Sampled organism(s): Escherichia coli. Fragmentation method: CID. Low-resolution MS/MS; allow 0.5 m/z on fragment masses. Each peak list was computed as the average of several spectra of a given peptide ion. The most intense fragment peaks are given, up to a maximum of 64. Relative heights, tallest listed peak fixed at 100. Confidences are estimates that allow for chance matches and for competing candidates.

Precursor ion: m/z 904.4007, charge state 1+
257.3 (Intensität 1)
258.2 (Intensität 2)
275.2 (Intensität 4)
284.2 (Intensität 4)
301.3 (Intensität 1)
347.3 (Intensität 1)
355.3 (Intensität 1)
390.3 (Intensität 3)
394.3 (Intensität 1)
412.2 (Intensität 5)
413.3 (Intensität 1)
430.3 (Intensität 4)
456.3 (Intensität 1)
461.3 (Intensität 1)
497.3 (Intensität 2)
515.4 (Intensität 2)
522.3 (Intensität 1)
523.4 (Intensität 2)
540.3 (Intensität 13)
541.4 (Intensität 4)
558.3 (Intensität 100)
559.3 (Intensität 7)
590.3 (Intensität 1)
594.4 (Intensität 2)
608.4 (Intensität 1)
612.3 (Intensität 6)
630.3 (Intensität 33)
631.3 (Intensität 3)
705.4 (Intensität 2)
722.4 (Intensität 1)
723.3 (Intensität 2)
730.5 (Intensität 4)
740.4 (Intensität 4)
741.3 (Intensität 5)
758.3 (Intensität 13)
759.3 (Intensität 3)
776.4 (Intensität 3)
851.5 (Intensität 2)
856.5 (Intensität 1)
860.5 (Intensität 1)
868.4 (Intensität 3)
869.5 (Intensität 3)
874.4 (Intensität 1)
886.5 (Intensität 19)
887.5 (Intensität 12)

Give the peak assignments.
y5 558.3 | b7 630.3 | b8 758.3 | y5-H2O 540.3 | b7-H2O 612.3 | b8-H2O 740.4 | precursor-H2O 886.5 | y5-H2O isotope 541.4 | y5 isotope 559.3 | b7 isotope 631.3 | b8 isotope 759.3

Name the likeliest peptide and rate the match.
SSGDPADQK - 0.99

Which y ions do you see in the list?
y5.